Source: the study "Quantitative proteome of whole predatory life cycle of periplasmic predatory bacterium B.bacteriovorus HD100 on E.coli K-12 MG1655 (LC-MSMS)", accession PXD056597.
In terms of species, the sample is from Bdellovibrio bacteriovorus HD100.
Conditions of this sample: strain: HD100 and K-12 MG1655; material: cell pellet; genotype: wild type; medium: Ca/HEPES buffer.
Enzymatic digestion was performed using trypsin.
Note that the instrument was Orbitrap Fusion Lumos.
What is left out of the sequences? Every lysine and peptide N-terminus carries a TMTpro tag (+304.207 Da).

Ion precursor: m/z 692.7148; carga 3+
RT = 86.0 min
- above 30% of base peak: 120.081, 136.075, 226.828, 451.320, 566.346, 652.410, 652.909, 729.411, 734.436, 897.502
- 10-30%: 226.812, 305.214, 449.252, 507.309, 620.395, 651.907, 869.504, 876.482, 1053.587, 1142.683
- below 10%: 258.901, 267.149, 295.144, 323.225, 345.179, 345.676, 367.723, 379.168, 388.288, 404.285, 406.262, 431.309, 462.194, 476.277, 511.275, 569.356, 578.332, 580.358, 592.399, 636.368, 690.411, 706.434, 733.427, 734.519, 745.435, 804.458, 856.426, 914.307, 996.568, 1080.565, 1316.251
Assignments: imm F at 120.081, imm Y at 136.075, internal-FF-CO at 267.149, internal-FF at 295.144, tag ion at 305.214, b1 at 406.262, y1 at 451.320, b2 at 507.309, y2 at 566.346, a3 at 592.399, b3 at 620.395, y3 at 729.411, b4 at 734.436, a5 at 869.504, y4 at 876.482, b5 at 897.502, b6 at 996.568, b7 at 1053.587, y6 at 1080.565
Likeliest peptide: TTLNYVGFFYDK (prob. 0.99)
Calculated mass: 2075.1225 Da
Precursor mass error: +0.0 ppm
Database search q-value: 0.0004
Organism: Bdellovibrio bacteriovorus
Observed mass: 2075.123 Da
Residues whose order the peaks leave open: none